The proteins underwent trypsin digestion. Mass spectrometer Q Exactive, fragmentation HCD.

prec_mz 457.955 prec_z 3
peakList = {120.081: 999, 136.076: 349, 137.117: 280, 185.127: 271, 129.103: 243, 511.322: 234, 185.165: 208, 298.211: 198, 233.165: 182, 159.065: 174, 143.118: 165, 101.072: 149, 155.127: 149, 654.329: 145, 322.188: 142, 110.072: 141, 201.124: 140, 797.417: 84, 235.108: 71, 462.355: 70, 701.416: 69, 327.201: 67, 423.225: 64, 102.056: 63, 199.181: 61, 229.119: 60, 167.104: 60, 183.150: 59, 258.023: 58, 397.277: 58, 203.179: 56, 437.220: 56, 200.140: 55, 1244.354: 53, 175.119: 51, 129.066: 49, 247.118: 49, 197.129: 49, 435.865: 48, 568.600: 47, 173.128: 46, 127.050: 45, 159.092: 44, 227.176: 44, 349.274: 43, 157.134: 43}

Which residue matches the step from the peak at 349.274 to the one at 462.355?
The gap equals 113.081 and corresponds to leucine or isoleucine (L/I), which has a residue mass of 113.084.

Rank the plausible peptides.
#1 K(+8.01)VLIIGGGDGGVLR(+10.01) (confidence 99%)

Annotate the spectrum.
185.127 y1; 298.211 y2; 349.274 b3; 397.277 y3; 462.355 b4; 511.322 y5; 797.417 y9

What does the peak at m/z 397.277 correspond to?
m/z 397.277 = y3; the last 3 residues (VLR), charge 1+.